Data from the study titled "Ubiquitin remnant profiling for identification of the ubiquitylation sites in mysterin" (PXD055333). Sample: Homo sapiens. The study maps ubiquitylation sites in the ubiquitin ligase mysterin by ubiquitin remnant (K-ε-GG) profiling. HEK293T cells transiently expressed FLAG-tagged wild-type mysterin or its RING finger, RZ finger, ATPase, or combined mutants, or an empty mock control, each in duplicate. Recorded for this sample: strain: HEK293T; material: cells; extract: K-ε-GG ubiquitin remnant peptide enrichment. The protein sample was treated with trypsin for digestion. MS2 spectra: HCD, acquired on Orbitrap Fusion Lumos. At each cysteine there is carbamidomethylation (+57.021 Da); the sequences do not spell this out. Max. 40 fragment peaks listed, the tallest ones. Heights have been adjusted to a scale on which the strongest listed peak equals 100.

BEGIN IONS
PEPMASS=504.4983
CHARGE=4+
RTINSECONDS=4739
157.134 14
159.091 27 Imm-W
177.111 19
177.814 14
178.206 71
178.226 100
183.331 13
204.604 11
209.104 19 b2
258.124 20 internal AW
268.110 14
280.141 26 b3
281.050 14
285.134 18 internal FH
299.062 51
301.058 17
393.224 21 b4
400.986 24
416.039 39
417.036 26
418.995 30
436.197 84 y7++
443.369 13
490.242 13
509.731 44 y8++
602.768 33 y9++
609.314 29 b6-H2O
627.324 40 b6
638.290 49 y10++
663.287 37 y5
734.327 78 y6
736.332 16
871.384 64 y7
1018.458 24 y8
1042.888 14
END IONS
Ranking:
* AHALFSLAWFHAACQER [99%]
Share of listed intensity explained: 54%
Bond coverage: 10 of 16
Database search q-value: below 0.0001
Source protein: Cytoplasmic dynein 2 heavy chain 1 (DYNC2H1, Q8NCM8)
Position in protein: 3861-3877
Taxon: Homo sapiens
Observed mass: 2013.964 Da
Residues whose order the peaks leave open: A1-H2, F5-S6, A13-R17